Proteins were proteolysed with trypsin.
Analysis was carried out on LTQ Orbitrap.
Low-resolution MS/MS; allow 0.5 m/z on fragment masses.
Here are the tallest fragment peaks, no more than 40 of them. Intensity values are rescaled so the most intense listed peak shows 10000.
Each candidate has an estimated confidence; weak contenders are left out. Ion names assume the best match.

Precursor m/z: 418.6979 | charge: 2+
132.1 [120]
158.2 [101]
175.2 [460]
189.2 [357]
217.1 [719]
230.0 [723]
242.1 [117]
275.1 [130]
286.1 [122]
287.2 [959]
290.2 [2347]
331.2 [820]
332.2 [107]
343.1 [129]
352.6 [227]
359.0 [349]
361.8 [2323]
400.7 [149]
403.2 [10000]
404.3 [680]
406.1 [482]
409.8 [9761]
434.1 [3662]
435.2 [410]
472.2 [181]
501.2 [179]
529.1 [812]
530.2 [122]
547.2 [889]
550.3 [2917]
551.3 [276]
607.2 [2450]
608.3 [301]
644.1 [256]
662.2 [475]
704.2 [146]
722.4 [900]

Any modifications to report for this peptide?
Nope.

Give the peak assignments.
y1 +R at 175.2, y2 +D at 290.2, y3 +I at 403.2, y4 +F at 550.3, y5 +G at 607.2, y6 +D at 722.4, y6^2 at 361.8, b3 +GGD at 230.0, b4 +G at 287.2, b5 +F at 434.1, b6 +I at 547.2, b7 +D at 662.2, y6-H2O^2 at 352.6, b6-H2O at 529.1, b7-H2O at 644.1, a5 at 406.1, precursor-H2O^2 at 409.8, y3+i at 404.3, b5+i at 435.2, b6-H2O+i at 530.2, y4+i at 551.3, y5+i at 608.3

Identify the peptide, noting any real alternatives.
GGDGFIDR
Reliability: 99%
Other candidates: -